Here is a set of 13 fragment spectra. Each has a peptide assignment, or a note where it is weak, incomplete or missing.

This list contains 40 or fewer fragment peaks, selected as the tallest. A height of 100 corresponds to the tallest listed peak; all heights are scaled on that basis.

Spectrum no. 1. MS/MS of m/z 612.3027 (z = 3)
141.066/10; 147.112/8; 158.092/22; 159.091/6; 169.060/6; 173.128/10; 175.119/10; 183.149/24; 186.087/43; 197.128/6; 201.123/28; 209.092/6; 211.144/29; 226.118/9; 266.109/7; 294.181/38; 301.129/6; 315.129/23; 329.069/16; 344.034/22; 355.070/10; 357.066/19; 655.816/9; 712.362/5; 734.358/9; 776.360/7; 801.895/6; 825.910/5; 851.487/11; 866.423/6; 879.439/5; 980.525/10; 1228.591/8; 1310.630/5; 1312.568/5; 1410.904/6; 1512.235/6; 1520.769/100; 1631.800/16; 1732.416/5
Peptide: NAEPLINLDVNNPDFK with a sodium ion in place of a proton (+21.982 Da); the site is not settled (uncertain)
Labelled peaks: 147.11: y1, 158.09: a2, 169.06: b2-NH3, 183.15: internal PL-CO, 186.09: b2, 211.14: internal PL, 294.18: y2, 315.13: b3, 655.82: y11++, 712.36: y12++, 1310.63: y11, 1520.77: y13, 1631.80: y14-H2O

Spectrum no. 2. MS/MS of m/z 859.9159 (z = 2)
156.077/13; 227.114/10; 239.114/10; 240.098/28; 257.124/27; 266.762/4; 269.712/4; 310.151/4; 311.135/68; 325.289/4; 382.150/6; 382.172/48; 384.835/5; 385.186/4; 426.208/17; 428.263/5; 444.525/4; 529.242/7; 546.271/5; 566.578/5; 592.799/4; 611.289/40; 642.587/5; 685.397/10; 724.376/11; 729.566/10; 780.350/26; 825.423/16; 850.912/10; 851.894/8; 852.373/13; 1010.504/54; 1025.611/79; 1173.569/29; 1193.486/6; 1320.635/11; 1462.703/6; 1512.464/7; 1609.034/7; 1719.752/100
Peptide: QQAAFYGQTLGQAQAH (secure)
Explained intensity: 57%
Bond coverage: 10 of 15
Organism: Mus musculus
Residues whose order the peaks leave open: G7-Q8, G11-Q12, A13-Q14
Labelled peaks: 156.08: y1, 227.11: y2, 239.11: b2-H2O, 240.10: b2-NH3, 257.12: b2, 310.15: b3-H2O, 311.14: b3-NH3, 382.17: b4-NH3, 385.19: internal GQAQ, 426.21: y4, 529.24: b5-NH3, 546.27: b5, 611.29: y6, 724.38: y7, 825.42: y8, 850.91: precursor-H2O++, 1010.50: y10, 1173.57: y11, 1320.64: y12, 1462.70: y14

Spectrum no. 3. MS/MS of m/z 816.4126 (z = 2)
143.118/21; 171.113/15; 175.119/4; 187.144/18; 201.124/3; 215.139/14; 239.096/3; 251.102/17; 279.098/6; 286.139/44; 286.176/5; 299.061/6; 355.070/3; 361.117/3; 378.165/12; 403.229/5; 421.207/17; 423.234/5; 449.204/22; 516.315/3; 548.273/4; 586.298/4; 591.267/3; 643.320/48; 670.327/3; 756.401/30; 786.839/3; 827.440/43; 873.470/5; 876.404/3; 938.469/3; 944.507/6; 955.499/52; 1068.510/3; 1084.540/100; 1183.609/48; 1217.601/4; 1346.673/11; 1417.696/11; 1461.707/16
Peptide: AVDYVEQALGYFTR (probable)
Explained intensity: 84%
Bond coverage: 11 of 13
Organism: Mus musculus
Residues whose order the peaks leave open: A1-V2, F12-T13
Labelled peaks: 143.12: a2, 171.11: b2, 175.12: y1, 251.10: internal DY-CO, 279.10: internal DY, 286.14: b3, 378.17: internal VDY, 421.21: a4, 423.23: y3, 449.20: b4, 548.27: b5, 586.30: y4, 643.32: y5, 756.40: y6, 827.44: y7, 876.40: b8, 938.47: y8-NH3, 955.50: y8, 1084.54: y9, 1183.61: y10, 1346.67: y11, 1461.71: y12

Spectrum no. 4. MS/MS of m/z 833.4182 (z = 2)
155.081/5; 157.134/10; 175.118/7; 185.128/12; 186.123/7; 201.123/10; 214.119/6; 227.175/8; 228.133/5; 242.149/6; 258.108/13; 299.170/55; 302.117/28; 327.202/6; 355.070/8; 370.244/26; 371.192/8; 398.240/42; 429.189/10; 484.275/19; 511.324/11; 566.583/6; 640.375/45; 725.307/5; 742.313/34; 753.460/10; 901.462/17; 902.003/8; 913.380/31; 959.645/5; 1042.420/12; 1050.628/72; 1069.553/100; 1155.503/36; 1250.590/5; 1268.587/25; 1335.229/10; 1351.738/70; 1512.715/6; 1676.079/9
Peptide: AINVLLEGNPDTHSW (secure)
Explained intensity: 39%
Bond coverage: 8 of 14
Residues whose order the peaks leave open: A1-I2, G8-N9, P10-T12, H13-W15
Labelled peaks: 157.13: a2, 185.13: b2, 299.17: b3, 327.20: internal INV, 370.24: a4, 398.24: b4, 429.19: y3, 511.32: b5, 742.31: y6, 913.38: y8, 1042.42: y9, 1155.50: y10, 1250.59: y11-H2O, 1268.59: y11

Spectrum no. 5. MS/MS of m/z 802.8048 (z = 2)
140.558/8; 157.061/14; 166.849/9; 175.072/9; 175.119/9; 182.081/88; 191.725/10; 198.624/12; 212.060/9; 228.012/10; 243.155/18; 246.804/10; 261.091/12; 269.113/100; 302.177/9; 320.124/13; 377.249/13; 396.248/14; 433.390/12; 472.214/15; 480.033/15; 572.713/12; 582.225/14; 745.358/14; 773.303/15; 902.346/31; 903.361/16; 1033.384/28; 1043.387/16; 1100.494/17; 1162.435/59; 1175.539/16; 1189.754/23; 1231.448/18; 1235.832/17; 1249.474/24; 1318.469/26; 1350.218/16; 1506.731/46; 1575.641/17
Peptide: STSSHGTDEMESSSY (secure)
Explained intensity: 52%
Bond coverage: 7 of 14
Organism: Mus musculus
Residues whose order the peaks leave open: S1-D8
Labelled peaks: 157.06: internal SS-H2O, 175.07: internal SS, 182.08: y1, 261.09: internal EM, 269.11: y2, 572.71: b11-H2O++, 773.30: b8, 902.35: b9, 1033.38: b10, 1162.44: b11, 1231.45: b12-H2O, 1249.47: b12, 1318.47: b13-H2O

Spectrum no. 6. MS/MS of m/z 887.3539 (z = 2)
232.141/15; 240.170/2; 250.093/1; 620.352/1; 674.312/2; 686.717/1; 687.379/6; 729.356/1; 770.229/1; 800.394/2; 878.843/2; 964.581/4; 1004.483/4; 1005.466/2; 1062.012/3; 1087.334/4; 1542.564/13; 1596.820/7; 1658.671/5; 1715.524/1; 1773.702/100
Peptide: DAEDAMDAMDGAVLDGR + a sodium ion in place of a proton (+21.982 Da) (site open) (uncertain)
Labelled peaks: 232.14: y2, 687.38: y7, 770.23: b7, 878.84: precursor-NH3++, 1004.48: y10, 1087.33: b10, 1542.56: b15, 1658.67: y16, 1773.70: precursor

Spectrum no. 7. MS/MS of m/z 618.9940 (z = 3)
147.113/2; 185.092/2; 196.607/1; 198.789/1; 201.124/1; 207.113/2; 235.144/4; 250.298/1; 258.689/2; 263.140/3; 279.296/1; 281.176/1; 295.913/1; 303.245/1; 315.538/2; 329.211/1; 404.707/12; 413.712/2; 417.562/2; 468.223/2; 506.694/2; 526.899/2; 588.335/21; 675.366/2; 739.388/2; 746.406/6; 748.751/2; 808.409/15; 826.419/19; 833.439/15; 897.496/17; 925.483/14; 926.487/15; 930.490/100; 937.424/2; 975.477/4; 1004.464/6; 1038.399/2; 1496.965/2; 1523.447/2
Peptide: TQGR(+14.02)GGPASVPSASPGTSVK (outside chance)
Labelled peaks: 147.11: y1, 185.09: internal PS, 404.71: b9-H2O++, 413.71: b9++, 588.34: y6, 675.37: y7, 739.39: b8, 746.41: y8, 808.41: b9-H2O, 826.42: b9, 833.44: y9, 897.50: a10, 925.48: b10, 926.49: b10 isotope, 930.49: y10

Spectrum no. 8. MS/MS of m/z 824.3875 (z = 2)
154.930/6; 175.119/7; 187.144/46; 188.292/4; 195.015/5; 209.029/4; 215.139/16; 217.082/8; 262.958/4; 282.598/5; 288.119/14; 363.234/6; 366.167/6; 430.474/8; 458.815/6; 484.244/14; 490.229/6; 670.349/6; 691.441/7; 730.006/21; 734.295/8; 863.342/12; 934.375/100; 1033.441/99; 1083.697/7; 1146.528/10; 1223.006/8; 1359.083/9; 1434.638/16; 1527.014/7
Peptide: TISEAIVAEEDEEGR (secure)
Explained intensity: 72%
Bond coverage: 8 of 14
Residues whose order the peaks leave open: T1-I2, S3-A5, E10-D11, E12-G14
Labelled peaks: 175.12: y1, 187.14: a2, 215.14: b2, 217.08: internal SE, 288.12: internal SEA, 484.24: b5-H2O, 490.23: y4, 734.30: y6, 863.34: y7, 934.38: y8, 1033.44: y9, 1146.53: y10

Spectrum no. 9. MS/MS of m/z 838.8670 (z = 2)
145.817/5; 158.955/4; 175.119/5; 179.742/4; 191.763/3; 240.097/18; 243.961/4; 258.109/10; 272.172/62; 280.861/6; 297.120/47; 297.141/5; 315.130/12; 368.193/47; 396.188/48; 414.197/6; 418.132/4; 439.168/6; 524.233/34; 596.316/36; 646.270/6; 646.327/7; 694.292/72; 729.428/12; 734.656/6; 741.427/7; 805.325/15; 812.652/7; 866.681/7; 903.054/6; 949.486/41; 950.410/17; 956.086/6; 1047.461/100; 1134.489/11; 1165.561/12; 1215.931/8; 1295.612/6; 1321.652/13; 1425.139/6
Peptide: EQGVESPGAQPASS(+79.97)PR (probable)
Explained intensity: 84%
Bond coverage: 10 of 15
Organism: Mus musculus
Residues whose order the peaks leave open: E1-Q2, G8-Q10, P11-S13
Labelled peaks: 175.12: y1, 240.10: b2-H2O, 258.11: b2, 272.17: y2, 297.12: b3-H2O, 315.13: b3, 368.19: internal AQPA, 396.19: b4-H2O, 414.20: b4, 439.17: y3, 524.23: y10++, 596.32: y6-H3PO4, 694.29: y6, 805.33: y7-NH3, 949.49: y10-H3PO4, 950.41: y9, 1047.46: y10, 1134.49: y11, 1165.56: y12-H3PO4, 1321.65: y14-H3PO4

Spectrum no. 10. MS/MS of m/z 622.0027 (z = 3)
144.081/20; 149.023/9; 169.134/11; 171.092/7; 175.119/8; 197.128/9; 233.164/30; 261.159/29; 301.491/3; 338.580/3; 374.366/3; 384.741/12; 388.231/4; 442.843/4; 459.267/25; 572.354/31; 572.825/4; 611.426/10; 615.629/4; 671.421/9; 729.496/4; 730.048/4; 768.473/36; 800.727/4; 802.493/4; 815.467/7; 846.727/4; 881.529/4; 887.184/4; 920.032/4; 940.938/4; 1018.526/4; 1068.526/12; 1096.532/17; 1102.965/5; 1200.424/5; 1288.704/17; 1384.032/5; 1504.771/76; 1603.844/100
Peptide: not identified

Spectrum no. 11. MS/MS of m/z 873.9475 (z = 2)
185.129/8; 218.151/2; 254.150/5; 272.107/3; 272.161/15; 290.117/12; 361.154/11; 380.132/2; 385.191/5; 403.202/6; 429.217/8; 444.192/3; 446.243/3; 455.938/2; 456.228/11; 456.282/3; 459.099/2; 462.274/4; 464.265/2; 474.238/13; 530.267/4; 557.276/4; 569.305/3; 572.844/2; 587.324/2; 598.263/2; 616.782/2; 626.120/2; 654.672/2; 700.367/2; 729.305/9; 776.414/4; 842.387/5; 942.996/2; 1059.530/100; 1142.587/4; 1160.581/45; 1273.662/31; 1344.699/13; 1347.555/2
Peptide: LASMALTPADWQMIAK (favoured)
Labelled peaks: 185.13: b2, 218.15: y2, 254.15: b3-H2O, 272.11: internal ASM-H2O, 272.16: b3, 290.12: internal ASM, 361.15: internal ASMA, 385.19: b4-H2O, 403.20: b4, 446.24: a5, 456.23: b5-H2O, 462.27: y4, 474.24: b5, 530.27: y9++, 587.32: b6, 598.26: internal PADWQ, 729.31: internal PADWQM, 776.41: y6, 1059.53: y9, 1160.58: y10, 1273.66: y11, 1344.70: y12

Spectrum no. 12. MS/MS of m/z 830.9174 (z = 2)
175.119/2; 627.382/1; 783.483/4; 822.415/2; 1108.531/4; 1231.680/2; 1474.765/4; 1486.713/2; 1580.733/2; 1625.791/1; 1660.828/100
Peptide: GEGGEFSVDRPIIER (probable)
Explained intensity: 93%
Bond coverage: 5 of 14
Organism: Mus musculus
Residues whose order the peaks leave open: G1-E2, G3-E5, F6-D9, P11-E14
Labelled peaks: 175.12: y1, 627.38: y5, 783.48: y6, 1231.68: y10, 1474.77: y13, 1486.71: b14, 1660.83: precursor

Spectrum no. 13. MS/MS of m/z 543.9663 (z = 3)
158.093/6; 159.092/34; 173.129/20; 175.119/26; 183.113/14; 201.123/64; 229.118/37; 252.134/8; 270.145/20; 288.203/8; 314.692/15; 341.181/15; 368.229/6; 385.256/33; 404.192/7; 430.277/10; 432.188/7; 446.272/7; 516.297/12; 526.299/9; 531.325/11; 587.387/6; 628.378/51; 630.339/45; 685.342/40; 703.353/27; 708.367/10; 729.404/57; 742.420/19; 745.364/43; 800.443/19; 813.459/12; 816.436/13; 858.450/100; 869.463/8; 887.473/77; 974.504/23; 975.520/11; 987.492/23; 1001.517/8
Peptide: SRPNFTIANPTLAAR selected as M+1 (secure)
Explained intensity: 34%
Bond coverage: 7 of 14
Organism: Mus musculus
Residues whose order the peaks leave open: S1-T6, L12-A14
Labelled peaks: 158.09: y1-NH3, 175.12: y1, 314.69: y6++, 430.28: y4, 531.33: y5, 628.38: y6, 685.34: b6-H2O, 703.35: b6, 742.42: y7, 813.46: y8, 816.44: b7, 869.46: b8-H2O, 887.47: b8, 1001.52: b9

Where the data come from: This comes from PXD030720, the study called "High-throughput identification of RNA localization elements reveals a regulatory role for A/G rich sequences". Source species: Mus musculus. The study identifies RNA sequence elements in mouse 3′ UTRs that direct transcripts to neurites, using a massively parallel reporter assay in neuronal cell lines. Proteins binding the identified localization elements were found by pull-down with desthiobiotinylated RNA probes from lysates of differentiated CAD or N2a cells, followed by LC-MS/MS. Peptides were generated by digestion with trypsin. MS instrument: Q Exactive HF. Where isotope peaks gave a fragment's charge, it was converted to its singly charged m/z.